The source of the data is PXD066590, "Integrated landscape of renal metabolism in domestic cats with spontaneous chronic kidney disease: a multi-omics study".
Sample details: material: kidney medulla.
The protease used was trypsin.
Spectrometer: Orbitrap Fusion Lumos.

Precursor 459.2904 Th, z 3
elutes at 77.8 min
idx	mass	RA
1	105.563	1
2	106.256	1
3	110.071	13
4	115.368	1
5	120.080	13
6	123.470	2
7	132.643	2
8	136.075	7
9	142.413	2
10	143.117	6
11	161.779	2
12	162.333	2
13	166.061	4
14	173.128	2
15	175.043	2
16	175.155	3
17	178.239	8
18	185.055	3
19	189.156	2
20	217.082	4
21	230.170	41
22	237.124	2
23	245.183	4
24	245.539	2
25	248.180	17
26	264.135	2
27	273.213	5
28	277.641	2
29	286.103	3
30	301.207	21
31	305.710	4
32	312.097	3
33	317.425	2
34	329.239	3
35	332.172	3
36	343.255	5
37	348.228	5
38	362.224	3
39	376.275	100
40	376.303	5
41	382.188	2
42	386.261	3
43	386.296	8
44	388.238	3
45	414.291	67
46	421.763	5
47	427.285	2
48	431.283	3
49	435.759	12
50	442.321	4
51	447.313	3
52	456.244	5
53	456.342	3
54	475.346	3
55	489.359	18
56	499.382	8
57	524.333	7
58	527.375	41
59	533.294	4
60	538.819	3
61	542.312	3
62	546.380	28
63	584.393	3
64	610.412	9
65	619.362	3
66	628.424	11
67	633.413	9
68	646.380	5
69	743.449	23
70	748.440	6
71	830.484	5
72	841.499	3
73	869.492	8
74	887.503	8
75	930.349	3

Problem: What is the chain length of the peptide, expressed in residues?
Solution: Peptide length = 9 residues.

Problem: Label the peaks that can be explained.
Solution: int TD = 217.082, cleaved tag = 230.170, y2++ = 245.183, a1 = 273.213, b1 = 301.207, y1 = 376.275, a2 = 386.296, b2 = 414.291, y2 = 489.359, a3 = 499.382, b3 = 527.375, y3 = 546.380, b4-H2O = 610.412, b4 = 628.424, y4 = 633.413, b5 = 743.449, y5 = 748.440, b6 = 830.484, b7-H2O = 869.492, b7 = 887.503

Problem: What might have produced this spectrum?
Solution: (+229.16)-ALITDSGLK(+229.16) (confidence 0.99)

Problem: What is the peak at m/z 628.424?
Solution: The signal at m/z 628.424 corresponds to b4, namely the first 4 residues (ALIT), charge 1+.

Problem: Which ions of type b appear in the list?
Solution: b1, b2, b3, b4, b5, b6 and b7.

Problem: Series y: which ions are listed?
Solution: y1, y2, y3, y4 and y5.

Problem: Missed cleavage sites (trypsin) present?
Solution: No, none.